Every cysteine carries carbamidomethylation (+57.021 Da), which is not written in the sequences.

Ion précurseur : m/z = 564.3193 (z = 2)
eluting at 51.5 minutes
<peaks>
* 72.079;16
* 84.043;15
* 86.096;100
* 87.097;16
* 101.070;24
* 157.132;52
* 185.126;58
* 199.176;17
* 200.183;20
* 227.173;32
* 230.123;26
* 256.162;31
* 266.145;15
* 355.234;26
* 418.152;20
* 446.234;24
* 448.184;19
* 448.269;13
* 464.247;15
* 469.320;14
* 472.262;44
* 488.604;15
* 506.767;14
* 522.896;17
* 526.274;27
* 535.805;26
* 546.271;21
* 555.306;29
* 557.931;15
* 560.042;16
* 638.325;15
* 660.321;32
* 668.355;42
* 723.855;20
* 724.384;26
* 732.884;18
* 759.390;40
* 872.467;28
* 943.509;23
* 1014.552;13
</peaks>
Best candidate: IAALVNNAWR, probability 0.99
Formula: C51H82N16O13
Calculated mass: 1126.6247 Da
Mass error: -0.6 ppm
Protein match: Heat shock 70 kDa protein 8 (L484_012384, W9S937)
Neutral mass: 1126.624 Da
What each peak is:
72.079 Imm-V
86.096 Imm-L/I
157.132 a_2
185.126 b_2
256.162 b_3
355.234 int. AALV
472.262 y_8++
546.271 y_4
555.306 precursor-H2O++
660.321 y_5
759.390 y_6
872.467 y_7
943.509 y_8
1014.552 y_9

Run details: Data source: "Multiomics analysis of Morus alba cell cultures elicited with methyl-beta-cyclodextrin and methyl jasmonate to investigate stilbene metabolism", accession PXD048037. Taxonomy: Morus alba. Sample conditions: material: suspension culture cells; extract: total protein, phenol extraction, tryptic digest; treatment: control (unelicited); time: 24 h. Digestion: trypsin. MS instrument: 6550 iFunnel Q-TOF LC/MS | fragmentation: CID.